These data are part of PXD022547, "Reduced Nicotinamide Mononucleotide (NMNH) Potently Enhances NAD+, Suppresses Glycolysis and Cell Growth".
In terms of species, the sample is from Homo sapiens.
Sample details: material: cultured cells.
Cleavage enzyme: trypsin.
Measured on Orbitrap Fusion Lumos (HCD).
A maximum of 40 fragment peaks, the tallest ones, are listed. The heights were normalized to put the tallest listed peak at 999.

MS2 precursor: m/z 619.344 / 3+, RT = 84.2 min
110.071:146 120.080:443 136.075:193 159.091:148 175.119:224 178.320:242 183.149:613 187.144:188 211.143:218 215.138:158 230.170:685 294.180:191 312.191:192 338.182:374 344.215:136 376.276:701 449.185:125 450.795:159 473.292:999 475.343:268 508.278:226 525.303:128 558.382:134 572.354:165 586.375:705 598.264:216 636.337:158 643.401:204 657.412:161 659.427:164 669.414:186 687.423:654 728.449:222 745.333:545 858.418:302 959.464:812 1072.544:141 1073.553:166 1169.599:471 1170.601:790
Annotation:
120.080  immonium F
136.075  immonium Y
175.119  y1
183.149  int. PI-CO
187.144  int. LT-CO
211.143  int. PI
215.138  int. LT
230.170  whole tag
294.180  int. LTP-H2O
312.191  int. LTP
338.182  y2
344.215  b4^2+
473.292  b2
558.382  a3
586.375  b3
598.264  y4
659.427  a4
669.414  b4-H2O
687.423  b4
745.333  y5
858.418  y6
959.464  y7
1072.544  y8
1073.553  y8 isotope
1169.599  y9
Candidates, best first:
#1 DK[+229.1629]LTPITIFMEYR (prob. 95%)
PTMs: a TMT 6/10/11-plex tag on K2 | Monoisotopic mass: 1855.0116 Da | Explained intensity: 70% | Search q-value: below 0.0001 | Source protein: Integrin alpha-V (ITGAV, P06756) | Organism: Homo sapiens | Observed mass: 1855.010 Da | Stretches of unproven order: D1-K2, M10-E11